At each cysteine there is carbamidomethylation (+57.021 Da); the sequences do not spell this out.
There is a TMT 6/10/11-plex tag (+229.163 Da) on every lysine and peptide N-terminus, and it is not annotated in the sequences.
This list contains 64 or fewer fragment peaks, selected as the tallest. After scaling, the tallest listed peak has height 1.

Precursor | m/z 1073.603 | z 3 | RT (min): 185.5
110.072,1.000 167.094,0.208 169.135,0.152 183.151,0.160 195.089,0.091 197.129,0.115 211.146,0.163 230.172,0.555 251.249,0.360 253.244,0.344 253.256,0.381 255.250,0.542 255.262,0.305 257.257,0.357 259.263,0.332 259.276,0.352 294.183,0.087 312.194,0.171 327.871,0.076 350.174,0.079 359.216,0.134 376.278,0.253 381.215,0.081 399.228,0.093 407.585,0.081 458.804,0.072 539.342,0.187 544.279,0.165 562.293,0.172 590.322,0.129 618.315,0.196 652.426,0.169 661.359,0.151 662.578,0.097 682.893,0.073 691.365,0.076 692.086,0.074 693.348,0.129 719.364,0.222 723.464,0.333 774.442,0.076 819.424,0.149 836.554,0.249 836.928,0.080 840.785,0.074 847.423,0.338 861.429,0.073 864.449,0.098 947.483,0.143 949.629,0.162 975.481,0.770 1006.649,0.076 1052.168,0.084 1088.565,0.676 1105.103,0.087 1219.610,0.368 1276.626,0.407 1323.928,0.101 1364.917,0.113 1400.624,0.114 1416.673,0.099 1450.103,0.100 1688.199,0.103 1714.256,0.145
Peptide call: EMQTQQLMGHPVPLTSYVLIALYK, probability 99%
Modified residues: only the fixed ones; Elemental formula: C142[13C]8H242N32[15N]2O39S2; Monoisotopic mass: 3217.7649 Da; From protein: CD109 antigen (MGAL_10B009140, A0A8B6GYA0); Location: 1137-1160; Residues whose order the peaks leave open: M2-Q3, H10-V18
Matched peaks: 376.278 (y1), 539.342 (y2), 652.426 (y3), 723.464 (y4), 836.554 (y5), 949.629 (y6), 359.216 (b1), 618.315 (b3), 719.364 (b4), 847.423 (b5), 975.481 (b6), 1088.565 (b7), 1219.610 (b8), 1276.626 (b9), 590.322 (a3), 691.365 (a4), 819.424 (a5), 947.483 (a6), 167.094 (int. GH-CO), 169.135 (int. PV-CO), 183.151 (int. PL-CO), 195.089 (int. GH), 197.129 (int. PV), 211.146 (int. PL), 294.183 (int. PVP), 312.194 (int. PLT), 350.174 (int. SYV), 399.228 (int. PLTS), 562.293 (int. PLTSY), 661.359 (int. PLTSYV), 110.072 (immonium H), 230.172 (whole tag)

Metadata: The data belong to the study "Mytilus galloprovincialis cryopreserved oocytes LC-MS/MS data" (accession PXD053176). The origin of the sample is Mytilus galloprovincialis. The sample: material: oocytes; multiplexed conditions: seawater control, DMSO 1.5 M, ethylene glycol 1.5 M, each cryoprotectant with flash freezing or monitored slow freezing; fraction: 8. Digested with trypsin. Recorded on LTQ Orbitrap Elite.